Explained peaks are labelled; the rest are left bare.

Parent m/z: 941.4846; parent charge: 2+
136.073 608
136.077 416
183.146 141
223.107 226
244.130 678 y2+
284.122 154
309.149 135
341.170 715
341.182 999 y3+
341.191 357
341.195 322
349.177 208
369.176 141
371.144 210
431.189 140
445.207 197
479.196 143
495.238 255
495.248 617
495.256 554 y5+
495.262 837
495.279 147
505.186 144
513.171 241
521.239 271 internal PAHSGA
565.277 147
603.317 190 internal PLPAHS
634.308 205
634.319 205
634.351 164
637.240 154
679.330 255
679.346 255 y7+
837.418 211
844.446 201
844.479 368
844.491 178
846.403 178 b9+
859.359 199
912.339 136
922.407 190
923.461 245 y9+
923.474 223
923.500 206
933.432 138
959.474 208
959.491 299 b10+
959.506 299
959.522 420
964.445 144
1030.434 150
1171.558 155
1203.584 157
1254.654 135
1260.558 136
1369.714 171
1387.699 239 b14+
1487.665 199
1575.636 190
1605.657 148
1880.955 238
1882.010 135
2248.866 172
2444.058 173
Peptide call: DPLPAHSGALPFPSPGPPQ
Assignment confidence: 90%
Other possibilities: nothing close
Mods: none
Formula: C87H128N22O25
Calculated mass: 1880.9421 Da
Explained intensity: 23%
Bonds covered: 6 of 18
Residues the ladder does not order: D1-A9, P11-F12, P13-S14, P15-G16, P18-Q19

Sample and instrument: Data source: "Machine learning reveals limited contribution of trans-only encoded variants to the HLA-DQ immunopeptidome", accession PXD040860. The analysed material came from Homo sapiens. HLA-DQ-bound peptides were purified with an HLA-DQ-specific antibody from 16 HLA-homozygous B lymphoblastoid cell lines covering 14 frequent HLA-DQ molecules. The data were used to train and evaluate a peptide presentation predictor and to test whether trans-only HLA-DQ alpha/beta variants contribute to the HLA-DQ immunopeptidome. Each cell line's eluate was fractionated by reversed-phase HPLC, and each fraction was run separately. HLA-DQ affinity purification with SPVL3 antibody from cell pellets, acid elution, offline C18 RP-HPLC fractionation at pH 2 (2-min fractions), with iRT peptides added; nanoLC C18 gradient, TripleTOF 5600, positive mode IDA with CID. Sample conditions: run type: fraction series; strain: IHW09075; material: HLA-homozygous B lymphoblastoid cells; medium: RPMI with 15% fetal bovine serum and sodium pyruvate; extract: HLA-DQ-bound peptides (SPVL3 antibody affinity eluate); fraction: RP-HPLC fraction 22. The peptides under study were measured in the absence of a protease digestion step. The mass spectrometer used for acquisition was TripleTOF 5600.